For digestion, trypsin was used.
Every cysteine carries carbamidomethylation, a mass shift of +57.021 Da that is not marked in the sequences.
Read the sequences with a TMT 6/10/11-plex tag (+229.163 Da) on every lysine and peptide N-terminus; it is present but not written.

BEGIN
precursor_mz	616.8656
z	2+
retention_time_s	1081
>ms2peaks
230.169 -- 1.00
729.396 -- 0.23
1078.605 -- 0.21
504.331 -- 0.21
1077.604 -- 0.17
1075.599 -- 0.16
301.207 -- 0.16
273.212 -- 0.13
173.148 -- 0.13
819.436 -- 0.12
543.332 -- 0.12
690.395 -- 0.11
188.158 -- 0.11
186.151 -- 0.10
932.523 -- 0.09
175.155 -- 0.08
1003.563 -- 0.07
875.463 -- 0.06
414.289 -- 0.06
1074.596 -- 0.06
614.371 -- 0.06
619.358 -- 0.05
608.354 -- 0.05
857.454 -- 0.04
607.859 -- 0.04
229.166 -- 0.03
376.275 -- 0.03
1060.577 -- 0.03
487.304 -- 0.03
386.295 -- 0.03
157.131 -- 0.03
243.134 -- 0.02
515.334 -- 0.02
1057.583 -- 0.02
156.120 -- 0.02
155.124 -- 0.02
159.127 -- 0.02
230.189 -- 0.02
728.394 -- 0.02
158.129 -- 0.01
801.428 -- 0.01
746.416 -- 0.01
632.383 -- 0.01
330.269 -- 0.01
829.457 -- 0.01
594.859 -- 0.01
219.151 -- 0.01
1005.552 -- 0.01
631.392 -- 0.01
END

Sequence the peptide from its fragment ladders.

The precursor at m/z 616.8656 with charge 2+ has a neutral mass of 1231.717 Da.

y ladder as read from the C-terminus, with water plus a proton (19.018) as the base:
y1 376.275: +357.257 = K(+229.16)
y2 504.331: +128.056 = Q
y3 619.358: +115.027 = D
y4 690.395: +71.037 = A
y5 819.436: +129.041 = E
y6 932.523: +113.087 = L/I
Spacing between the final y ion and MH+: 300.20 = A with the terminal +229.16

b series, reading in from the N-terminus, initial value a proton (1.007):
b1 301.207: +300.200 = A with the terminal +229.16
b2 414.289: +113.082 = L/I
b3 543.332: +129.043 = E
b4 614.371: +71.039 = A
b5 729.396: +115.025 = D
b6 857.454: +128.058 = Q
From the final b ion to the whole peptide (MH+ minus water): 357.26 = K(+229.16)

Sequence matched: AIEADQK (theoretical mass 1231.718 Da). The mass differences alone cannot distinguish L from I.

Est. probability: 99%
Annotated peaks:
m/z 376.28: y1
m/z 504.33: y2
m/z 619.36: y3
m/z 690.40: y4
m/z 819.44: y5
m/z 932.52: y6
m/z 301.21: b1
m/z 414.29: b2
m/z 543.33: b3
m/z 614.37: b4
m/z 729.40: b5
m/z 857.45: b6
m/z 487.30: y2-NH3
m/z 801.43: y5-H2O
m/z 273.21: a1
m/z 386.30: a2
m/z 515.33: a3
m/z 829.46: a6
m/z 607.86: parent-H2O++
m/z 608.35: parent-NH3++
m/z 230.17: tag ion